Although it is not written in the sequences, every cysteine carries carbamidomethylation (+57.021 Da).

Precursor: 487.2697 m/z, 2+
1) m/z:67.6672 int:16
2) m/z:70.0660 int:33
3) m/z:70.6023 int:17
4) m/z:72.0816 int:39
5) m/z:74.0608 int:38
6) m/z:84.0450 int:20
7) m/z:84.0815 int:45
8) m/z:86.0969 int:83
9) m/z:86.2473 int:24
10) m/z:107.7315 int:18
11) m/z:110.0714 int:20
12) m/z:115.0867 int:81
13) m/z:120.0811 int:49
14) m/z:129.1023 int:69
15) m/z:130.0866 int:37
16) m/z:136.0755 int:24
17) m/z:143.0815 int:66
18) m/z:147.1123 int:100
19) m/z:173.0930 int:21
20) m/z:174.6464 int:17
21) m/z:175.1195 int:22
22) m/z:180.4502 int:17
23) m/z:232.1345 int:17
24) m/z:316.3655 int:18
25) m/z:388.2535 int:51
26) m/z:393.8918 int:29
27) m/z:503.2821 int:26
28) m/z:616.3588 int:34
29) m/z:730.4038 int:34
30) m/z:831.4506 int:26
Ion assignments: {"y1": 147.1123, "y4": 388.2535, "y5": 503.2821, "y6": 616.3588, "y7": 730.4038, "y8": 831.4506, "b2": 143.0815, "y1-H2O": 129.1023, "y1-NH3": 130.0866, "a2": 115.0867, "AT internal": 173.0930, "immonium T": 74.0608, "immonium K-NH3": 84.0815, "immonium L/I": 86.0969}
Shortlist:
* AATNLDGLAK [0.99]
Elemental formula: C41H72N12O15 | Intensity explained: 65% | Bonds covered: 6 of 9 | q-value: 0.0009 | From protein: protein disulfide-isomerase (ASPBRDRAFT_205051, A0A1L9UTU0) | Position in protein: 73-82 | Organism: Aspergillus brasiliensis | Measured neutral mass: 972.525 Da | Stretches of unproven order: G7-A9

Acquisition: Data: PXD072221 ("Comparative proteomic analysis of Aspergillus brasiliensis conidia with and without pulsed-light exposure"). The sample is from Aspergillus brasiliensis CBS 101740. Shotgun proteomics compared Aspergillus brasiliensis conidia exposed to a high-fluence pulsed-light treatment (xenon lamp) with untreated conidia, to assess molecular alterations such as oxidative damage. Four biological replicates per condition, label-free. The sample: strain: CBS 101740; material: conidia; treatment: pulsed light; dose: 1.24 J/cm2. Protein cleavage by trypsin. Which instrument? Q Exactive HF.